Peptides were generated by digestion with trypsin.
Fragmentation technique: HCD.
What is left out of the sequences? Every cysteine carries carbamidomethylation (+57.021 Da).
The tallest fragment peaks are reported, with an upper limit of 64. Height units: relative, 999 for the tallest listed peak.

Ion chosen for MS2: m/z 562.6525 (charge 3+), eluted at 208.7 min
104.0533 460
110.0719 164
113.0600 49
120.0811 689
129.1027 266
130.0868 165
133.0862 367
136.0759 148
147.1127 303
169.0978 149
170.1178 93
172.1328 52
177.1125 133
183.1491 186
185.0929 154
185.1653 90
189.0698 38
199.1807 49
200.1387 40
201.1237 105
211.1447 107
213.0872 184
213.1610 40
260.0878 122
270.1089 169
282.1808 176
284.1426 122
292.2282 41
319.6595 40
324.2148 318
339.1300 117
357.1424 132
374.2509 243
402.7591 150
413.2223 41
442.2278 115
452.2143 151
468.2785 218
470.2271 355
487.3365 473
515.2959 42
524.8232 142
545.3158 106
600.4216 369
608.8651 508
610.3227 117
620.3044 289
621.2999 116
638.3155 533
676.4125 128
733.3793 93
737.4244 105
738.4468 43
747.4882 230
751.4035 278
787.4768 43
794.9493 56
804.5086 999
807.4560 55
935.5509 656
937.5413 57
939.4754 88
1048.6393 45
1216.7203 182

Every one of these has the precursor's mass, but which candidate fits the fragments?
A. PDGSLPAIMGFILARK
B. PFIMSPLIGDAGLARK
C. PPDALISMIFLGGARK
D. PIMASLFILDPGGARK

(A)

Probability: 99%
Assigned peaks:
- y7, 804.5086
- imm. F, 120.0811
- y8, 935.5509
- b7, 638.3155
- y11 2+, 608.8651
- y4, 487.3365
- imm. M, 104.0533
- y5, 600.4216
- b5, 470.2271
- y1, 147.1127
- b7-H2O, 620.3044
- b8, 751.4035
- y1-H2O, 129.1027
- y3, 374.2509
- y6, 747.4882
- y8 2+, 468.2785
- int(LP-CO), 183.1491
- b2, 213.0872
- y11, 1216.7203
- int(LPA), 282.1808
- b3, 270.1089
- y1-NH3, 130.0868
- a2, 185.0929
- b5-H2O, 452.2143
- y7 2+, 402.7591
- int(PA), 169.0978
- y9 2+, 524.8232
- b4, 357.1424
- int(DGS), 260.0878
- a7, 610.3227
- b4-H2O, 339.1300
- a5, 442.2278
- int(LP), 211.1447
- y14 2+, 737.4244
- int(SL), 201.1237
- b8-H2O, 733.3793
- b10, 939.4754
- y15 2+, 794.9493
- y9, 1048.6393
- y7-NH3, 787.4768
- int(PAIM), 413.2223
- int(MG), 189.0698